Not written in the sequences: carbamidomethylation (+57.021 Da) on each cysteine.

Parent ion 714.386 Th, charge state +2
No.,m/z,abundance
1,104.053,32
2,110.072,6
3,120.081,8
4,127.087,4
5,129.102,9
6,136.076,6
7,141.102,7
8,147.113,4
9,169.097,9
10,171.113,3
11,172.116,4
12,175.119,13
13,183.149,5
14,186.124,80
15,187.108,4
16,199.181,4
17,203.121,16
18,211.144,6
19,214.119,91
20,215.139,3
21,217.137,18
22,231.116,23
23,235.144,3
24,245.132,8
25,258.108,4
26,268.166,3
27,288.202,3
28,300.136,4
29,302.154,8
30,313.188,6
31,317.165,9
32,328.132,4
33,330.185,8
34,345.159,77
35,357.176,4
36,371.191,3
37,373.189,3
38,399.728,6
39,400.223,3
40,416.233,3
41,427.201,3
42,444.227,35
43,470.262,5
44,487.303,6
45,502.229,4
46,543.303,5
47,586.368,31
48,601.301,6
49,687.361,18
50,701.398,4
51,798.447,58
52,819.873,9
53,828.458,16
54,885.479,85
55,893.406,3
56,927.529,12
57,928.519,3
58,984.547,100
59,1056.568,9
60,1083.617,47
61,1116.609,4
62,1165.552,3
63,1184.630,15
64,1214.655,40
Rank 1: NVMVVSPDVGGVVR
Confidence: 99%
Close rivals: none
Formula: C61H106N18O19S | Calculated monoisotopic mass: 1426.7602 Da | Protein match: Ribose-phosphate pyrophosphokinase (prs, A0A3G8MB77) | Protein positions: 160-173 | Order not shown by the fragments: N1-V2, G10-V13
Peak labels: 175.119: y1 | 487.303: y5 | 586.368: y6 | 701.398: y7 | 798.447: y8 | 399.728: y8++ | 885.479: y9 | 984.547: y10 | 1083.617: y11 | 1214.655: y12 | 214.119: b2 | 345.159: b3 | 444.227: b4 | 328.132: b3-NH3 | 427.201: b4-NH3 | 186.124: a2 | 317.165: a3 | 416.233: a4 | 169.097: internal VS-H2O | 187.108: internal VS | 203.121: internal VM-CO | 231.116: internal VM | 313.188: internal VGGV | 330.185: internal VMV | 104.053: imm M

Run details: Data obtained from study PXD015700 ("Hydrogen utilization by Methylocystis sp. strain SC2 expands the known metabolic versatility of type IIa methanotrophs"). The sample under study is from Methylocystis hydrogenophila. Recorded for this sample: strain: SC2; material: cells. For digestion, trypsin was used. The data come from Q Exactive.